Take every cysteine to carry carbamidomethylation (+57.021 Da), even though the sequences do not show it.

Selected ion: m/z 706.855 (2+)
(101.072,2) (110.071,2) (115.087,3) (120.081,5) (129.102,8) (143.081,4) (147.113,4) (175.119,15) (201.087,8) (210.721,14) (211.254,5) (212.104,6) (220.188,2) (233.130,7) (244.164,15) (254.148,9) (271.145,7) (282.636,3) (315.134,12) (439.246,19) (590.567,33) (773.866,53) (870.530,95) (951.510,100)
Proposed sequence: AENFGQIMYAIR
Posterior probability: 90%
Theoretical neutral mass: 1411.6918 Da
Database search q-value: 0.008
Protein: PDZ domain-containing protein (CHLRE_01g031100v5, A0A2K3E6S5)
Protein positions: 129-140
Organism: Chlamydomonas reinhardtii
Measured neutral mass: 1411.695 Da
Order not fixed by the main ion series: A1-E2, G5-I11
Ion assignments:
(101.072,2) [Q immonium] (110.071,2) [?] (115.087,3) [?] (120.081,5) [F immonium] (129.102,8) [?] (143.081,4) [?] (147.113,4) [?] (175.119,15) [y1+] (201.087,8) [b2+] (210.721,14) [?] (211.254,5) [?] (212.104,6) [?] (220.188,2) [?] (233.130,7) [?] (244.164,15) [?] (254.148,9) [?] (271.145,7) [?] (282.636,3) [?] (315.134,12) [b3+] (439.246,19) [?] (590.567,33) [?] (773.866,53) [?] (870.530,95) [?] (951.510,100) [y8+]

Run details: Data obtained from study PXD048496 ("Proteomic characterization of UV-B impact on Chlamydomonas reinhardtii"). The biological material was derived from Chlamydomonas reinhardtii. Experimental condition: material: cells, membrane-enriched pellet; treatment: control (UV-B blocked); time: 16 h; medium: High Salt Medium. The enzyme used for digestion was trypsin. Which instrument? Q Exactive HF.